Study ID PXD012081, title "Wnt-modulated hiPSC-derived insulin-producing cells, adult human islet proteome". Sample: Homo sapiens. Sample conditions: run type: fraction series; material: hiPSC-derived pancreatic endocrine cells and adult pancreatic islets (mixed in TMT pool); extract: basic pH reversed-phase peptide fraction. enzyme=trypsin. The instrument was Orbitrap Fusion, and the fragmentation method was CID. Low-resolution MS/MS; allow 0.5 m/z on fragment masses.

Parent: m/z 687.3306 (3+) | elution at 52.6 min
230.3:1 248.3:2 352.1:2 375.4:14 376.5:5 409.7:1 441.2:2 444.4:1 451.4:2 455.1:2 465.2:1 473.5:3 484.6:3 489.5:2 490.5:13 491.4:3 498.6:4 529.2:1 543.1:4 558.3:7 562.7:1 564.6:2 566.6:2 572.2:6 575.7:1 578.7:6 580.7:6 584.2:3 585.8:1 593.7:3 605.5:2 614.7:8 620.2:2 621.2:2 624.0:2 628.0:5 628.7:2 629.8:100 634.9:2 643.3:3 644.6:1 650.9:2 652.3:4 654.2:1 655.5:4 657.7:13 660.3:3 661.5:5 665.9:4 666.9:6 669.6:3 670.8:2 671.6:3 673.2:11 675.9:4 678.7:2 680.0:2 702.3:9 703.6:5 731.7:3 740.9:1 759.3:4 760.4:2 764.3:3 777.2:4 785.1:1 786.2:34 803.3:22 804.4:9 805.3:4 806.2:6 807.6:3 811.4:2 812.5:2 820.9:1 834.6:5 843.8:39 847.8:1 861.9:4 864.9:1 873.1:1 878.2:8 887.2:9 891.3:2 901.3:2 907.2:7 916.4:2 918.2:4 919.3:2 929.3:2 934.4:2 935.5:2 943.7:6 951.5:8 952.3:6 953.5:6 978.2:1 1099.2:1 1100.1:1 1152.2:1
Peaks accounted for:
- y3, 375.4
- y3 isotope, 376.5
- y4, 490.5
- y4 isotope, 491.4
- y5, 605.5
- b10 2+, 680.0
- y6, 702.3
- b12 2+, 786.2
- y7, 803.3
- y7 isotope, 804.4
- b13 2+, 843.8
- b14 2+, 887.2
- b15 2+, 943.7
Candidates:
- [TMT6plex]-GRGTFC[Carbamidomethyl]SFDTPDDSIR [99%]
PTMs: a TMT 6/10/11-plex tag on the N-terminus and carbamidomethylation on C6 | Chemical formula: C84[13C]4H135N24[15N]O30S | Precursor error: +3.3 ppm | Intensity explained: 31% | Organism: Homo sapiens | Observed mass: 2058.970 Da | Order not shown by the fragments: G1-D9